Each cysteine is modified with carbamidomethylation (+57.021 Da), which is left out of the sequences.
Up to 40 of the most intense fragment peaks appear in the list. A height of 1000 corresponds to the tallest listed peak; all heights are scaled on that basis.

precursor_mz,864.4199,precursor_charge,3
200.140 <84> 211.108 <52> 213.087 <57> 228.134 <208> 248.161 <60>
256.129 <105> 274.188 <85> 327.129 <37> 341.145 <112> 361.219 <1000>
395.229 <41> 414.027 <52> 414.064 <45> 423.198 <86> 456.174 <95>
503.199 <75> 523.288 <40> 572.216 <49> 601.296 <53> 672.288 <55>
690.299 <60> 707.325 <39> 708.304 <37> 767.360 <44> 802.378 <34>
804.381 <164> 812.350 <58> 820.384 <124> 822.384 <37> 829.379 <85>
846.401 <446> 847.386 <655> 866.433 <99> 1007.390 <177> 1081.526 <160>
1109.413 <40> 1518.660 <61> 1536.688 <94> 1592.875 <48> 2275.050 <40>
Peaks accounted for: 228.134 is b2 | 1081.526 is y9 | 341.145 is int(PNE) | 866.433 is y7 | 456.174 is int(PDNE) | 1536.688 is y13 | 829.379 is b7 | 200.140 is a2 | 248.161 is y2 | 812.350 is b7-17 | 601.296 is int(PNEFL) | 211.108 is b2-17 | 395.229 is y3 | 523.288 is y4 | 327.129 is int(PDN)
Top candidate: NLNPNEFLLPDNESQTNQQFTK
Posterior probability: 0.90
Molecular formula: C112H171N31O40
Calculated monoisotopic mass: 2590.2300 Da
Cleavages seen: 8 of 21
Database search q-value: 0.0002
Source protein: BSD domain-containing protein (A0A3Q0KE07)
Neutral mass: 2590.238 Da

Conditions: Derived from Schistosoma mansoni. Cleavage enzyme: trypsin.